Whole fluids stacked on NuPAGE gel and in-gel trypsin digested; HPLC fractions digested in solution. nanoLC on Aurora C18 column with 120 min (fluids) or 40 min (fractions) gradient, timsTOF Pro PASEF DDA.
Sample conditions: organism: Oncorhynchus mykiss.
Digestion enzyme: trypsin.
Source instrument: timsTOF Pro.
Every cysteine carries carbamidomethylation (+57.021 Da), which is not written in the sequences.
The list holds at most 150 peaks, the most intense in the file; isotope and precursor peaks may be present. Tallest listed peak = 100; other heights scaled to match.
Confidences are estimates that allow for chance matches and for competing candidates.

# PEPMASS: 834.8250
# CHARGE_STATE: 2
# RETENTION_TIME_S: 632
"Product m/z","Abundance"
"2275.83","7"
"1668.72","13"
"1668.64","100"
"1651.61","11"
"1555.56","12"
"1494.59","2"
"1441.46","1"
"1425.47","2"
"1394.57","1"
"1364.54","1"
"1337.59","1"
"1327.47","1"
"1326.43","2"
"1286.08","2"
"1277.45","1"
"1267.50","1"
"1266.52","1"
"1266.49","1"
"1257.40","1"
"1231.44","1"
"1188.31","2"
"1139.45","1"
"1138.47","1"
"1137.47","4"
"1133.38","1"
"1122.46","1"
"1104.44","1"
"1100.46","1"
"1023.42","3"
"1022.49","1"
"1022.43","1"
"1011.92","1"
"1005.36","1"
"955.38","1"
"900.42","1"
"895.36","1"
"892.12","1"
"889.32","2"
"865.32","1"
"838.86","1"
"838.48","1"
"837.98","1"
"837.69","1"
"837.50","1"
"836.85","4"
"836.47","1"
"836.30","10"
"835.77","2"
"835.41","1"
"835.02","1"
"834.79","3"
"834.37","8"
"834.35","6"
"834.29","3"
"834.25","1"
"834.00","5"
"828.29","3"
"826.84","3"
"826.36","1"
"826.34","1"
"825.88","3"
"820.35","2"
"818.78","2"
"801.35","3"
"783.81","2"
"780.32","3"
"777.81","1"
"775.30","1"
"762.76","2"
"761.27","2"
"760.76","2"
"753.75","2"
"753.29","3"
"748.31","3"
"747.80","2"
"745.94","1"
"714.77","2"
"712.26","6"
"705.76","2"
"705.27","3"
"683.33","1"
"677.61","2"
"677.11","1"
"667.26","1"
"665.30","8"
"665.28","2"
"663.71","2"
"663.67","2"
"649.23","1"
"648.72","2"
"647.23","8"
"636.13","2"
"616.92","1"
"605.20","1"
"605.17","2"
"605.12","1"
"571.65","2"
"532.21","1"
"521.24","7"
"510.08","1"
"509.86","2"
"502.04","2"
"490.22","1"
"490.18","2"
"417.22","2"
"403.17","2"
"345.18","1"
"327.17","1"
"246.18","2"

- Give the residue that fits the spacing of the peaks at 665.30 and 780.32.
  Taking the difference yields 115.02, in agreement with aspartate (D), residue mass 115.03.

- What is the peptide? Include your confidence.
  #1 IECEDQNDGSCDVK (99%)

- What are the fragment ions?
  y2 (246.18) | b3 (403.17) | y4 (521.24) | b4 (532.21) | b5 (647.23) | y6 (665.30) | b6 (775.30) | y7 (780.32) | b7 (889.32) | y9 (1022.43) | y11 (1266.49) | y13 (1555.56) | precursor (1668.64)

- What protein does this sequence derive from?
  Filamin B, like (A0A8C7NL54, Oncorhynchus mykiss), residues 591 to 604; the same sequence is also encoded elsewhere (other genes: 12).